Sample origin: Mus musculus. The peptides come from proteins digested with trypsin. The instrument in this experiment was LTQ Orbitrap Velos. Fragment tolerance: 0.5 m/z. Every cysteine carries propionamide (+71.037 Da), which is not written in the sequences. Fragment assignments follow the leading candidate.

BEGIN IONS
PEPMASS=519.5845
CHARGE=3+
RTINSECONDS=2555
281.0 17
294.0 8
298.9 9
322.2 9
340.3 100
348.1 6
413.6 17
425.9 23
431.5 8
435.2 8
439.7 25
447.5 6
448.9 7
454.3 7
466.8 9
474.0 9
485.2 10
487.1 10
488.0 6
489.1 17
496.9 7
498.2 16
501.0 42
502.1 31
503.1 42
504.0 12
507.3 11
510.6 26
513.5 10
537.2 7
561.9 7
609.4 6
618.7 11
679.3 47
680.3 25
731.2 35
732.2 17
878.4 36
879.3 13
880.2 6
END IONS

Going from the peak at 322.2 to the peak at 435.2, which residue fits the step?
The two peaks differ by 113.0; this matches leucine or isoleucine (L/I), residue mass 113.1.

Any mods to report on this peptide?
Yes, specifically oxidation on M10.

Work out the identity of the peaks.
y2 +FR = 322.2, y3 +L = 435.2, y5 +PM(ox) = 679.3, y5++ = 340.3, y6++ +F = 413.6, b5 = 487.1, b7 +ED = 731.2, b8 +F = 878.4, b8++ = 439.7, b10++ +PM(ox) = 561.9, b11++ +L = 618.7, b11-H2O++ = 609.4, y5 iso1 = 680.3, b7 iso1 = 732.2, b8 iso1 = 879.3

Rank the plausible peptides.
{"KAESAEDFPM(ox)LFR": "95%"}

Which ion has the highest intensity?
The signal at m/z 340.3 is annotated y5++: the last 5 residues (PMLFR), charge 2+.

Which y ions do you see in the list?
y2, y3, y5 and y6.